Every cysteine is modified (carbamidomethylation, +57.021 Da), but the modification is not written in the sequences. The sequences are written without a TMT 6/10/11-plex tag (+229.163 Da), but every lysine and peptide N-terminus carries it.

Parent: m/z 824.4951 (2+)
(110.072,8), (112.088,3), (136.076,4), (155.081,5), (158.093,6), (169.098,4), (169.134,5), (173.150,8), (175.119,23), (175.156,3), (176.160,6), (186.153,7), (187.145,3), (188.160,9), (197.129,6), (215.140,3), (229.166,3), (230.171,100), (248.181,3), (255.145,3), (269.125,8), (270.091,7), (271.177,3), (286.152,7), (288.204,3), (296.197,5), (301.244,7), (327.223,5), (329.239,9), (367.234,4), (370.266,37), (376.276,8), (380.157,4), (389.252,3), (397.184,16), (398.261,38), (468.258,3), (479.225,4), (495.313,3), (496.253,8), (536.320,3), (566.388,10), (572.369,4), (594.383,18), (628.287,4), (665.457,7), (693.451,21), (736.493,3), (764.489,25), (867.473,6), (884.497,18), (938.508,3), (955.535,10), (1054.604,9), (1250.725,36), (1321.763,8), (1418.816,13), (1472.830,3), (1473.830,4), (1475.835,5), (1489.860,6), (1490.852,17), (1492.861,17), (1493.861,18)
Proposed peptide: PAPVVAPGNQVTLR (prob. 99%)
PTMs: only the fixed ones; Formula: C71[13C]4H127N20[15N]O20; Precursor error: +5.2 ppm; Share of listed intensity explained: 70%; Bond coverage: 9 of 13; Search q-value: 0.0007; Protein: Procollagen C-endopeptidase enhancer 1 (Pcolce, Q61398); Position in protein: 116-129; Protein's organism: Mus musculus; Measured neutral mass: 1646.976 Da; Order not fixed by the main ion series: P7-V11
Peak labels: y1 (175.12), y2 (288.20), y3 (389.25), y8 (884.50), y9 (955.54), y10 (1054.60), y12 (1250.73), y13 (1321.76), b1 (327.22), b2 (398.26), b3 (495.31), b4 (594.38), b5 (693.45), b6 (764.49), y1-NH3 (158.09), y2-NH3 (271.18), y8-NH3 (867.47), y9-NH3 (938.51), a2 (370.27), a4 (566.39), a5 (665.46), a6 (736.49), int. PG (155.08), int. AP (169.10), int. PV-CO (169.13), int. TL-CO (187.15), int. PV (197.13), int. TL (215.14), int. PGN (269.13), int. PVV (296.20), int. APVV (367.23), int. PGNQ (397.18), int. PGNQV (496.25), Imm-R-NH3 (112.09), cleaved tag (230.17)

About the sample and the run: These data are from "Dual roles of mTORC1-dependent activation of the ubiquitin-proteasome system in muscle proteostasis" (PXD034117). The sample is from Mus musculus. The sample: material: skeletal muscle. For digestion, trypsin was used. What were the spectra measured on? Q Exactive HF.